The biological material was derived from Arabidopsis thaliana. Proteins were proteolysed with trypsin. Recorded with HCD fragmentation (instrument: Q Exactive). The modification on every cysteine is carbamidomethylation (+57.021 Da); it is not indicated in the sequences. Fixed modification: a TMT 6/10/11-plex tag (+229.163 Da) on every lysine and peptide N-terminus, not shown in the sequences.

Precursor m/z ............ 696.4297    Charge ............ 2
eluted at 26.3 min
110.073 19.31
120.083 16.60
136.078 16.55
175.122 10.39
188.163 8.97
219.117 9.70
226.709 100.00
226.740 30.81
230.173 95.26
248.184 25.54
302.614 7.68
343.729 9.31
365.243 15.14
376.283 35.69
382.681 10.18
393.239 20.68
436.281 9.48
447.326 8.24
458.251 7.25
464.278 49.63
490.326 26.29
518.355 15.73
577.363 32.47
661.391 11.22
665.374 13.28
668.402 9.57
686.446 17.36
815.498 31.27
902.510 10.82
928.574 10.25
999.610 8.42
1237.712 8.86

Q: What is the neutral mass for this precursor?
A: The value is 1390.845 Da, the product of (m/z − 1.00728) and 2.

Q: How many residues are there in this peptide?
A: Residue count: 8.

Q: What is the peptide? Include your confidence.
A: YALPIDNK - very strong, 99%

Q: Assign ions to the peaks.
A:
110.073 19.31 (unknown)
120.083 16.60 (unknown)
136.078 16.55 (immonium Y)
175.122 10.39 (unknown)
188.163 8.97 (unknown)
219.117 9.70 (unknown)
226.709 100.00 (unknown)
226.740 30.81 (unknown)
230.173 95.26 (tag ion)
248.184 25.54 (unknown)
302.614 7.68 (unknown)
343.729 9.31 (unknown)
365.243 15.14 (a1)
376.283 35.69 (y1)
382.681 10.18 (unknown)
393.239 20.68 (b1)
436.281 9.48 (a2)
447.326 8.24 (unknown)
458.251 7.25 (unknown)
464.278 49.63 (b2)
490.326 26.29 (y2)
518.355 15.73 (unknown)
577.363 32.47 (b3)
661.391 11.22 (unknown)
665.374 13.28 (unknown)
668.402 9.57 (unknown)
686.446 17.36 (unknown)
815.498 31.27 (y5)
902.510 10.82 (unknown)
928.574 10.25 (y6)
999.610 8.42 (y7)
1237.712 8.86 (unknown)

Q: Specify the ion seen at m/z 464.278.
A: The peak at m/z 464.278 is the ion b2, which here means the first 2 residues (YA), charge 1+.

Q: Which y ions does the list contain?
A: y1, y2, y5, y6 and y7.

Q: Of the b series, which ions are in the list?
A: b1, b2 and b3.

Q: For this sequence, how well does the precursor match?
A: The calculated m/z is 696.4186, so the error is +16.0 ppm.